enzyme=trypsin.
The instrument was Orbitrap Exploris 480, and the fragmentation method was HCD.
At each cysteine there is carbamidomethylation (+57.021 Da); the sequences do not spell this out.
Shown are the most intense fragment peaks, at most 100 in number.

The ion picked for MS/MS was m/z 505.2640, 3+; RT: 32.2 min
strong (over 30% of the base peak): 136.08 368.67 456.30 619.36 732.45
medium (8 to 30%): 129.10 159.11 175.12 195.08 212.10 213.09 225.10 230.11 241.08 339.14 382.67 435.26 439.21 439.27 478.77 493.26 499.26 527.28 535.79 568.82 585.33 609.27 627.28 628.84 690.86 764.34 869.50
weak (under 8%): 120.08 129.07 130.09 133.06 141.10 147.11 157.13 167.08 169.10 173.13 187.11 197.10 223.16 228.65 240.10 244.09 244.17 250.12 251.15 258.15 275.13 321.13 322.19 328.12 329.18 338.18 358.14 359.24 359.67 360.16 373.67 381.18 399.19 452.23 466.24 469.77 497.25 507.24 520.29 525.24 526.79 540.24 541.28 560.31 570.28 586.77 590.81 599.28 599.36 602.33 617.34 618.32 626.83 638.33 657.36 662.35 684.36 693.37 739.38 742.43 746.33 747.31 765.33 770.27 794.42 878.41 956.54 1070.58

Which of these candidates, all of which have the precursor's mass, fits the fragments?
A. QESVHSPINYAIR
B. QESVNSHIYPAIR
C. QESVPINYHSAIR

QESVNSHIYPAIR, option B. Matched b and y ions per candidate: 7 for A, 15 for B and 7 for C.

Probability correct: 0.99
Fragment matches: immonium Y at 136.08, internal PA-CO at 141.10, internal SV-CO at 159.11, internal PA at 169.10, y1 at 175.12, internal SV at 187.11, internal SH-CO at 197.10, internal HI-CO at 223.16, internal SH at 225.10, y4++ at 228.65, a2 at 230.11, b2-H2O at 240.10, b2-NH3 at 241.08, internal HI at 251.15, internal NSH-H2O at 321.13, b3-NH3 at 328.12, internal SHI at 338.18, internal NSH at 339.14, y3 at 359.24, b7-H2O++ at 382.67, y7++ at 435.26, b8-H2O++ at 439.21, y4-NH3 at 439.27, internal NSHI at 452.23, y4 at 456.30, y8-H2O++ at 469.77, y8++ at 478.77, prec-H2O+++ at 499.26, y9-H2O++ at 526.79, y9-NH3++ at 527.28, y9++ at 535.79, b5-H2O at 540.24, y10++ at 585.33, y5-NH3 at 602.33, y5 at 619.36, b6-H2O at 627.28, y11++ at 628.84, y12-H2O++ at 684.36, y12++ at 693.37, y6 at 732.45, b7-H2O at 764.34, b7-NH3 at 765.33, y7 at 869.50, b8-NH3 at 878.41, y8 at 956.54, y9 at 1070.58